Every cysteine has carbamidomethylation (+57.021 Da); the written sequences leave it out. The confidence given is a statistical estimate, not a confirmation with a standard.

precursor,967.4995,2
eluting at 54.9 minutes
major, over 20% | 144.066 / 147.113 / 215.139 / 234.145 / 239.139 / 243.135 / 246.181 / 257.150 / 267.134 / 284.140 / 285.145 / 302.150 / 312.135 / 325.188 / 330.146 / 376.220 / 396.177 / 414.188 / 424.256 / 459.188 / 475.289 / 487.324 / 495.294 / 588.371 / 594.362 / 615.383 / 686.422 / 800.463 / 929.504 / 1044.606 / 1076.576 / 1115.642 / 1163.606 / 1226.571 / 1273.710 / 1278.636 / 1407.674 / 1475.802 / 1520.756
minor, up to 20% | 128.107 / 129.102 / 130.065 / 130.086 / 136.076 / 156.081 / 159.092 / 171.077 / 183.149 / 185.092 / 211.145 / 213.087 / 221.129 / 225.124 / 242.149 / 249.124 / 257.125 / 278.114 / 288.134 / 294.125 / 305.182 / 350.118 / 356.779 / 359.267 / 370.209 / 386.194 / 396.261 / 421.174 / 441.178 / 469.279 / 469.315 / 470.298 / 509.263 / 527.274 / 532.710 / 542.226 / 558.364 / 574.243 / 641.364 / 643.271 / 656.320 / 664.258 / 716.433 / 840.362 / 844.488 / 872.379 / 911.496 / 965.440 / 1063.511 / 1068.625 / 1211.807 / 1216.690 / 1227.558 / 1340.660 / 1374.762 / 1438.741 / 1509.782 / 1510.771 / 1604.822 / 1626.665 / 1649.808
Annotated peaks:
147.11 y1
234.15 y2
305.18 y3
376.22 y4
475.29 y5
588.37 y6
716.43 y7
844.49 y8
1044.61 y10
1115.64 y11
1216.69 y12
1273.71 y13
1374.76 y14
1475.80 y15
144.07 b1
330.15 b2
459.19 b3
129.10 y1-H2O
130.09 y1-NH3
312.14 b2-H2O
441.18 b3-H2O
542.23 b4-H2O
643.27 b5-H2O
872.38 b8-H2O
302.15 a2
242.15 internal-VAA
370.21 internal-LQQ
469.28 internal-QQLV
159.09 imm. W
Best hit: [+42.0106]-TWETTGTASLQQLVAASK, probability 0.45; [+42.0106]-TWETTGTASLQQIVAASK, probability 0.45; other, probability 0.10
Mass alone cannot separate the I and L versions.

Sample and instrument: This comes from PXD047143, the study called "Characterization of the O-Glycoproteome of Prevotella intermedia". This one is from Prevotella intermedia ATCC 25611 = DSM 20706. Digestion was done with trypsin. Analysis was carried out on Orbitrap Fusion Lumos.